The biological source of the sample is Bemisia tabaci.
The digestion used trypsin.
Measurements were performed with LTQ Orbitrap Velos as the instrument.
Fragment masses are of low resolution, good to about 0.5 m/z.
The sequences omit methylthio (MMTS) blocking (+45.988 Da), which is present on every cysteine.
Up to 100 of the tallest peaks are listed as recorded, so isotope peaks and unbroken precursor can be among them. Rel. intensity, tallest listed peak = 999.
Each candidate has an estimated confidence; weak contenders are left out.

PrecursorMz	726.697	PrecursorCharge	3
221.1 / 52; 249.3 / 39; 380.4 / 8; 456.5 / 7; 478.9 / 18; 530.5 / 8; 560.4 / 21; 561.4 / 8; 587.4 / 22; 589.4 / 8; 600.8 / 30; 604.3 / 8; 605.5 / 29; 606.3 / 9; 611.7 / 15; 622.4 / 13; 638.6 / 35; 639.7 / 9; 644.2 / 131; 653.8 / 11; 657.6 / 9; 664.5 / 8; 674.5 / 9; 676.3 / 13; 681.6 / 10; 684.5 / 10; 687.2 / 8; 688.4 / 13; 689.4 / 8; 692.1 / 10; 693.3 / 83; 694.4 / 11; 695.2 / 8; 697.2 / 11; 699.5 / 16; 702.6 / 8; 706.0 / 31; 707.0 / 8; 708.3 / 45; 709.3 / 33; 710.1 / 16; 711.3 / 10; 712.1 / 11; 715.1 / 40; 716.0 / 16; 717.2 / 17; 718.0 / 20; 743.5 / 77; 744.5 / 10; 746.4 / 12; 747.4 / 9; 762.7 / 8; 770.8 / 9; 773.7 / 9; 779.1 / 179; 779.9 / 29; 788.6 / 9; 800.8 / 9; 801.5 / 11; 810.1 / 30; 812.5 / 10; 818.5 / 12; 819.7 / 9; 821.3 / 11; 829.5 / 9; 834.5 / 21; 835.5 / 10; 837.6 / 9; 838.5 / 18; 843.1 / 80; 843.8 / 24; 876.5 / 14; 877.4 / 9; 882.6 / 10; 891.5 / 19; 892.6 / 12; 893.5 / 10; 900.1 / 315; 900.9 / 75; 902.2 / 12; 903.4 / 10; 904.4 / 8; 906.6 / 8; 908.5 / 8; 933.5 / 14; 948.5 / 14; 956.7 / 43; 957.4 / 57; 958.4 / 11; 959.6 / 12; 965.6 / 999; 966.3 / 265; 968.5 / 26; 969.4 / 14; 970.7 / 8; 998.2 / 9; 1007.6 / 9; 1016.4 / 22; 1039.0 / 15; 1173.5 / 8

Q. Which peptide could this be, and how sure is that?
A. TFMNQAAQINTWDHFLIK 99%

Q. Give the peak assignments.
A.
587.4	y9 2+
708.3	y11 2+
743.5	y12 2+
779.1	y13 2+
843.1	y14 2+
900.1	y15 2+
965.6	y16 2+
249.3	b2
693.3	b6
560.4	b10 2+
1016.4	b17 2+
956.7	y16-H2O 2+
221.1	a2
644.2	y16 3+ or y10 2+
694.4	b6 13C

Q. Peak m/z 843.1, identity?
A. Ion y14 2+ is the peak at m/z 843.1: the last 14 residues (QAAQINTWDHFLIK), charge 2+.